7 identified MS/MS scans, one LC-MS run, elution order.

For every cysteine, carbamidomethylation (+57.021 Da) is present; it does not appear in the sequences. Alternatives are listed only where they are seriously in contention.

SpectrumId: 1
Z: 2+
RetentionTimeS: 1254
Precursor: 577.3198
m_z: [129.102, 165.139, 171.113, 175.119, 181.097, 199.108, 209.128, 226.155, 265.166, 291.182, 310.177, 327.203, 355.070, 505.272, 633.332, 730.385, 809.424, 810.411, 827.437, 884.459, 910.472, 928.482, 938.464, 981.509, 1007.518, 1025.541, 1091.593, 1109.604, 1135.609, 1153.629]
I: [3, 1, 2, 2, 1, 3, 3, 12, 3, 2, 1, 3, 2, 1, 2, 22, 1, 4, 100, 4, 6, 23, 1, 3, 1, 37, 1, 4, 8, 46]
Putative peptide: KPTPPQTTQR
Conf.: secure, 99%
Precursor mass error: -0.1 ppm
Peak annotations:
| m/z | ion |
|---|---|
| 175.119 | y1 |
| 505.272 | y4 |
| 633.332 | y5 |
| 730.385 | y6 |
| 827.437 | y7 |
| 928.482 | y8 |
| 1025.541 | y9 |
| 226.155 | b2 |
| 327.203 | b3 |
| 809.424 | y7-H2O |
| 810.411 | y7-NH3 |
| 910.472 | y8-H2O |
| 1007.518 | y9-H2O |
| 209.128 | b2-NH3 |
| 310.177 | b3-NH3 |
| 1153.629 | parent |
| 171.113 | PT-CO internal |
| 181.097 | PT-H2O internal |
| 199.108 | PT internal |

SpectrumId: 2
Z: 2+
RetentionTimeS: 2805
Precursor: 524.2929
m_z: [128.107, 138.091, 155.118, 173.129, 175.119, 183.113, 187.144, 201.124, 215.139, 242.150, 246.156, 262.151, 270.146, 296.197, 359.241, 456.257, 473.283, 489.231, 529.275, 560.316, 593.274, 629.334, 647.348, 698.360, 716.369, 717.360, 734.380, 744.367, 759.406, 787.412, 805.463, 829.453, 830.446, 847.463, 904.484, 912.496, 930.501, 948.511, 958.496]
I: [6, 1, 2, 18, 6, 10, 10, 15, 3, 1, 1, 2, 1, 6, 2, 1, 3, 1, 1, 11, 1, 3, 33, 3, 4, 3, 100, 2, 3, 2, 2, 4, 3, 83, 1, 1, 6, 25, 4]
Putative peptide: VTLSSSNLAR
Conf.: secure, 99%
Precursor mass error: -0.7 ppm
Peak annotations:
| m/z | ion |
|---|---|
| 175.119 | y1 |
| 246.156 | y2 |
| 359.241 | y3 |
| 473.283 | y4 |
| 560.316 | y5 |
| 647.348 | y6 |
| 734.380 | y7 |
| 847.463 | y8 |
| 948.511 | y9 |
| 201.124 | b2 |
| 456.257 | y4-NH3 |
| 629.334 | y6-H2O |
| 716.369 | y7-H2O |
| 717.360 | y7-NH3 |
| 829.453 | y8-H2O |
| 930.501 | y9-H2O |
| 183.113 | b2-H2O |
| 296.197 | b3-H2O |
| 173.129 | a2 |
| 187.144 | TL-CO internal |
| 215.139 | TL internal |

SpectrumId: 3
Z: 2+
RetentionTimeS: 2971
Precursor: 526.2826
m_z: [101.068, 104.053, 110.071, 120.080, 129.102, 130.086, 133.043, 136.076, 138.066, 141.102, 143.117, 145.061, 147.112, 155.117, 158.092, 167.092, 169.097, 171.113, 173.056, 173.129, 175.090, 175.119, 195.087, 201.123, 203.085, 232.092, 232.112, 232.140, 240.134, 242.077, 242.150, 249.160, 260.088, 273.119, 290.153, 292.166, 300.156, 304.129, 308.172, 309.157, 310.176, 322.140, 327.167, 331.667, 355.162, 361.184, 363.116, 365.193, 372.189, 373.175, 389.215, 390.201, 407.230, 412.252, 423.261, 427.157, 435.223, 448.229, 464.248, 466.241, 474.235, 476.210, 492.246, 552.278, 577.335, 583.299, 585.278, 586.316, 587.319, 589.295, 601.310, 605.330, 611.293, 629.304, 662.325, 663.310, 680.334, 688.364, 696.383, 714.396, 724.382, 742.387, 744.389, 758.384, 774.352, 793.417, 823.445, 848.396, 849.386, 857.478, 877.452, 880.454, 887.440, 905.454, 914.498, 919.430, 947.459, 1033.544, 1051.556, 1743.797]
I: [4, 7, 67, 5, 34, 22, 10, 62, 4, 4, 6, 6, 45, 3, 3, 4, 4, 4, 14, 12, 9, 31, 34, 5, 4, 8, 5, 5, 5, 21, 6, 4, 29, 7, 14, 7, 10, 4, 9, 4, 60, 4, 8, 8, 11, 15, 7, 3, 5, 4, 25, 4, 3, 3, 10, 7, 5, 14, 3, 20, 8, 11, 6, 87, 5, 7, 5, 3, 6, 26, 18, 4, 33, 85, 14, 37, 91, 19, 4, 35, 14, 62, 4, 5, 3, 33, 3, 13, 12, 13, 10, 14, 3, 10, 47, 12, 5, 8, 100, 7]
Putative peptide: HGLGTYIYK
Conf.: secure, 99%
Precursor mass error: +0.8 ppm
Peak annotations:
| m/z | ion |
|---|---|
| 147.112 | y1 |
| 310.176 | y2 |
| 423.261 | y3 |
| 744.389 | y6 |
| 857.478 | y7 |
| 914.498 | y8 |
| 195.087 | b2 |
| 308.172 | b3 |
| 365.193 | b4 |
| 466.241 | b5 |
| 629.304 | b6 |
| 742.387 | b7 |
| 905.454 | b8 |
| 129.102 | y1-H2O |
| 130.086 | y1-NH3 |
| 292.166 | y2-H2O |
| 448.229 | b5-H2O |
| 611.293 | b6-H2O |
| 724.382 | b7-H2O |
| 887.440 | b8-H2O |
| 167.092 | a2 |
| 601.310 | a6 |
| 714.396 | a7 |
| 877.452 | a8 |
| 1051.556 | parent |
| 304.129 | GTY-H2O internal |
| 322.140 | GTY internal |
| 435.223 | LGTY internal |
| 110.071 | immonium H |
| 136.076 | immonium Y |

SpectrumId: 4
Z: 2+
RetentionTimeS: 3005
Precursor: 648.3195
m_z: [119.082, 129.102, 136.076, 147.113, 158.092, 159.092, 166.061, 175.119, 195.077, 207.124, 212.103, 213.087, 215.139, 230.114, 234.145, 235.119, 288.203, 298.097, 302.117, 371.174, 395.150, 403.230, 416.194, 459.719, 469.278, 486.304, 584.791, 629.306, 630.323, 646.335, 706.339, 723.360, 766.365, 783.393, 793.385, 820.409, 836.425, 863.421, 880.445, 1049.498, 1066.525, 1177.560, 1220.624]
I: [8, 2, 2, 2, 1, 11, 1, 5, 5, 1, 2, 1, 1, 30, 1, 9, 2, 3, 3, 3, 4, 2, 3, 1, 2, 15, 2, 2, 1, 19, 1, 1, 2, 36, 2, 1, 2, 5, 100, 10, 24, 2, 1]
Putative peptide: TQWPHCPTIR
Conf.: secure, 99%
Precursor mass error: +0.3 ppm
Peak annotations:
| m/z | ion |
|---|---|
| 175.119 | y1 |
| 288.203 | y2 |
| 486.304 | y4 |
| 646.335 | y5 |
| 783.393 | y6 |
| 880.445 | y7 |
| 1066.525 | y8 |
| 230.114 | b2 |
| 416.194 | b3 |
| 158.092 | y1-NH3 |
| 469.278 | y4-NH3 |
| 629.306 | y5-NH3 |
| 766.365 | y6-NH3 |
| 863.421 | y7-NH3 |
| 1049.498 | y8-NH3 |
| 1177.560 | y9-NH3 |
| 212.103 | b2-H2O |
| 213.087 | b2-NH3 |
| 207.124 | PH-CO internal |
| 215.139 | TI internal |
| 235.119 | PH internal |
| 298.097 | HC internal |
| 395.150 | PHC internal |
| 706.339 | PHCPTI internal |
| 159.092 | immonium W |

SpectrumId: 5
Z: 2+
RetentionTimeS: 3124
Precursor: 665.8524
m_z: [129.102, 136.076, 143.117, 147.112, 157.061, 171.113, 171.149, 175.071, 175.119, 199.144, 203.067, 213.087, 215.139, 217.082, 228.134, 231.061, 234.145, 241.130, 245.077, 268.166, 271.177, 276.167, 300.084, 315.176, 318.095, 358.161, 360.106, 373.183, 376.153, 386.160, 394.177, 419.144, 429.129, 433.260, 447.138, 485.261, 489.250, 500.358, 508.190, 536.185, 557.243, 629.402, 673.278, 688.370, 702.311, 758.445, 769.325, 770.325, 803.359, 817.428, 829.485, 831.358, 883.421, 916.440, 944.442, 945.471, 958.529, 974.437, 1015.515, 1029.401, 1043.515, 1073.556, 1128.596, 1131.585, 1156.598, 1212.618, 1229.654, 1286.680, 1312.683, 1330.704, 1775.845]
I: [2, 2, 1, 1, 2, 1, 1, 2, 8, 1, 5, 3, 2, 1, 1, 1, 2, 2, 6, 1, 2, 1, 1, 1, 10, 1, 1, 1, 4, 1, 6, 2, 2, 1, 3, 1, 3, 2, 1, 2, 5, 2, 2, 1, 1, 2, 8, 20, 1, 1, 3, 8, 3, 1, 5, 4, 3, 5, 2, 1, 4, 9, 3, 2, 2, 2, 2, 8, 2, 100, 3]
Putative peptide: TRDEAEEIVLR
Conf.: secure, 99%
Precursor mass error: +1.1 ppm
Peak annotations:
| m/z | ion |
|---|---|
| 175.119 | y1 |
| 500.358 | y4 |
| 629.402 | y5 |
| 758.445 | y6 |
| 829.485 | y7 |
| 958.529 | y8 |
| 1073.556 | y9 |
| 1229.654 | y10 |
| 373.183 | b3 |
| 702.311 | b6 |
| 831.358 | b7 |
| 944.442 | b8 |
| 1043.515 | b9 |
| 1156.598 | b10 |
| 271.177 | y2-NH3 |
| 1212.618 | y10-NH3 |
| 241.130 | b2-NH3 |
| 803.359 | a7 |
| 916.440 | a8 |
| 1015.515 | a9 |
| 1128.596 | a10 |
| 1330.704 | parent |
Further peaks fit a co-eluting peptide: SDDELPDYCSK (2+, m/z 664.77): y1 147.112, b2 203.067, y2 234.145, b3 318.095, y3 394.177, b4 447.138, y4 557.243, y6 769.325

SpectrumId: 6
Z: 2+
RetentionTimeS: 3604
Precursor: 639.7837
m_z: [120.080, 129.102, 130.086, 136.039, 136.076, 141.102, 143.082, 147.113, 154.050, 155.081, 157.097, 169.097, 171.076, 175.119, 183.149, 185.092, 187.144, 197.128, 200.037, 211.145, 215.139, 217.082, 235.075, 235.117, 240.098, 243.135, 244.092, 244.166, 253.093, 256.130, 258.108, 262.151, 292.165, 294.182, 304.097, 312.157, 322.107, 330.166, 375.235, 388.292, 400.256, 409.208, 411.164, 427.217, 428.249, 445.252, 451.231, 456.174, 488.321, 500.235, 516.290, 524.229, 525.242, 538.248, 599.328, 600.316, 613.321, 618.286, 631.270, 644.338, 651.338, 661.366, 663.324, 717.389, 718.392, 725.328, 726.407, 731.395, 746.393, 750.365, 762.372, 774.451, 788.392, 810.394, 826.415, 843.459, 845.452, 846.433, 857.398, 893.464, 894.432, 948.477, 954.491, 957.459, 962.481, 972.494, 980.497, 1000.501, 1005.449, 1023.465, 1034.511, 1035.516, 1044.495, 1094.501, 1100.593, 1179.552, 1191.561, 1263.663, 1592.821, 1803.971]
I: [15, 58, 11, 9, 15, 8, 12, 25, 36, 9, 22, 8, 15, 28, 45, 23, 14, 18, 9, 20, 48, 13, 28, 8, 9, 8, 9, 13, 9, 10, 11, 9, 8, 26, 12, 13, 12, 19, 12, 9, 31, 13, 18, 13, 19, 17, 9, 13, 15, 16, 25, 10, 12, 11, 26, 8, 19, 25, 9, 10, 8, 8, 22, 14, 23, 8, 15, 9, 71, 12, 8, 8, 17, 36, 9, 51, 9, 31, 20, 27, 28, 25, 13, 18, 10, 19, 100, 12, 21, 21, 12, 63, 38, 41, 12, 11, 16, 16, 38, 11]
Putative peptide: SM[Oxidation]SFFM[Oxidation]AGNVR
Conf.: probable, 90%
Precursor mass error: -0.3 ppm
Peak annotations:
| m/z | ion |
|---|---|
| 175.119 | y1 |
| 445.252 | y4 |
| 516.290 | y5 |
| 663.324 | y6 |
| 810.394 | y7 |
| 957.459 | y8 |
| 1044.495 | y9 |
| 235.075 | b2 |
| 322.107 | b3 |
| 599.328 | y6-CH4SO |
| 746.393 | y7-CH4SO |
| 893.464 | y8-CH4SO |
| 980.497 | y9-CH4SO |
| 171.076 | b2-CH4SO |
| 258.108 | b3-CH4SO |
| 304.097 | b3-H2O |
| 631.270 | parent-NH3^2 |
| 120.080 | immonium F |
Further peaks fit a co-eluting peptide: SPAEDQLEDFK (2+, m/z 639.80): y1 147.113, b2 185.092, b3 256.130, y2 294.182, y3 409.208, y4 538.248, y5 651.338, y8 1023.465, y9 1094.501, y10 1191.561

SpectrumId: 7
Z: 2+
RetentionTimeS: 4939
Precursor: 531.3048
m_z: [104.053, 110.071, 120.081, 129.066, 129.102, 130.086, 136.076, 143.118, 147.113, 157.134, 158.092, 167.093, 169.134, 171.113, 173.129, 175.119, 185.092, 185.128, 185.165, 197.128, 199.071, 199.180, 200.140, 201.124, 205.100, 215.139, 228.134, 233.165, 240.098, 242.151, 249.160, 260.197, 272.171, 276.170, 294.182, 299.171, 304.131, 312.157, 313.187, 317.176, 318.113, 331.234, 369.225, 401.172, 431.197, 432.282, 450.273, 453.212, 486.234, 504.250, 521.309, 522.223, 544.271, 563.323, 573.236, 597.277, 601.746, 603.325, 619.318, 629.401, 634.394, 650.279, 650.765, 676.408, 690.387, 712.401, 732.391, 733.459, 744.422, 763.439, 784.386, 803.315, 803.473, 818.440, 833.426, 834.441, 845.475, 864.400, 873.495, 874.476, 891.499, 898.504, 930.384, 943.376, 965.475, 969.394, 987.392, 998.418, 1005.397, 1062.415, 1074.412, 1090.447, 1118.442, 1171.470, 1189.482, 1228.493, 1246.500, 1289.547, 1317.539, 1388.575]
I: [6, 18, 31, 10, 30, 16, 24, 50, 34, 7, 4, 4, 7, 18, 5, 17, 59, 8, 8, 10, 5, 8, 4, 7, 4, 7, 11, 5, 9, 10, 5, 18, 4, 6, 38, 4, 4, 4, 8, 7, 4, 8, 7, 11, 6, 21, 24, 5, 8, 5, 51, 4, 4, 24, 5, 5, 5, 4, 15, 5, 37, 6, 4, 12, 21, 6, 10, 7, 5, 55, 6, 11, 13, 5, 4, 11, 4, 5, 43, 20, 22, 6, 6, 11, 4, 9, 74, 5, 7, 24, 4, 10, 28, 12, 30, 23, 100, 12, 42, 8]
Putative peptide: GLQSLMTALK
Conf.: secure, 99%
Precursor mass error: -0.0 ppm
Peak annotations:
| m/z | ion |
|---|---|
| 147.113 | y1 |
| 260.197 | y2 |
| 331.234 | y3 |
| 432.282 | y4 |
| 563.323 | y5 |
| 676.408 | y6 |
| 763.439 | y7 |
| 891.499 | y8 |
| 171.113 | b2 |
| 299.171 | b3 |
| 129.102 | y1-H2O |
| 130.086 | y1-NH3 |
| 873.495 | y8-H2O |
| 874.476 | y8-NH3 |
| 143.118 | a2 |
| 304.131 | MTA internal |
| 104.053 | immonium M |

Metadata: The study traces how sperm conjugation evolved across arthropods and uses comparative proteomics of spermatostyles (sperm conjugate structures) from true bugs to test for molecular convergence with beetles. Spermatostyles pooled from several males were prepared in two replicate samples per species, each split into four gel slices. The sample: organism: Cuerna striata; material: spermatostyles (pooled from several males); extract: SDS-PAGE gel slice, in-gel tryptic digest; fraction: gel slice 3. The protease used was trypsin. The data come from Orbitrap Fusion Lumos.